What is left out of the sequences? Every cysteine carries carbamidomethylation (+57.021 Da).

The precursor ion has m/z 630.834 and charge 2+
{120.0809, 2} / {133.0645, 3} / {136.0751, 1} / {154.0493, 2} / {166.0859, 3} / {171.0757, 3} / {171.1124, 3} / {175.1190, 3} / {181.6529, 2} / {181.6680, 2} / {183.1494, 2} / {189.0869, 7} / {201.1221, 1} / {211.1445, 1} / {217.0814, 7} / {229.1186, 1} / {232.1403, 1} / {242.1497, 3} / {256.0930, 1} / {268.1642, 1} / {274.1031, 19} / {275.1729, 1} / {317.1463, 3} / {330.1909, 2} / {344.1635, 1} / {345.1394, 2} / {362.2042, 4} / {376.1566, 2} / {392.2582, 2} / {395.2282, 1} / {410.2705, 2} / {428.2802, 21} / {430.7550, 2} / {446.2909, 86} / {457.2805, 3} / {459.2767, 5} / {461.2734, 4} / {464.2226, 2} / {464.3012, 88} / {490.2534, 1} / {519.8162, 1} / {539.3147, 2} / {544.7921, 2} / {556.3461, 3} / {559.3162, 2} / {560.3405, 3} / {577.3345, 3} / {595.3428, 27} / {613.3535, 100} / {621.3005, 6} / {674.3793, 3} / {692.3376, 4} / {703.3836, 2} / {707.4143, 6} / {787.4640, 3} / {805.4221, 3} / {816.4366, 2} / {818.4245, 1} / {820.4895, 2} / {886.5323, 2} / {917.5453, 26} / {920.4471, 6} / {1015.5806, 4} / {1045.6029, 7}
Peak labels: y5 (621.3005), y8 (920.4471), y6 (692.3376), b3 (242.1497), y7 (805.4221), b2 (171.1124), y1 (175.1190), y2 (232.1403), imm Y (136.0751)
Best match: LGAVDLAPYEGR [0.90]
Modifications: none | Theoretical neutral mass: 1259.6510 Da | Explained intensity: 6% | Bonds covered: 8 of 11 | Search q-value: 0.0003 | From protein: Possible penicillin-binding protein (Rv1730c, P71988) | Protein positions: 413-424 | Taxon: Mycobacterium tuberculosis | Precursor neutral mass: 1259.653 Da | Order not shown by the fragments: L1-G2, P8-E10
Likely also present: SEGAPLFVVSQK (2+), giving b2 (217.0814), b3 (274.1031), y2 (275.1729), b4 (345.1394), y3 (362.2042), y4 (461.2734), y5 (560.3405), y7 (820.4895), y8 (917.5453), y10 (1045.6029)

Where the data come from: Sample species: Mycobacterium tuberculosis H37Rv. The digesting enzyme was trypsin. Recorded on Orbitrap Eclipse.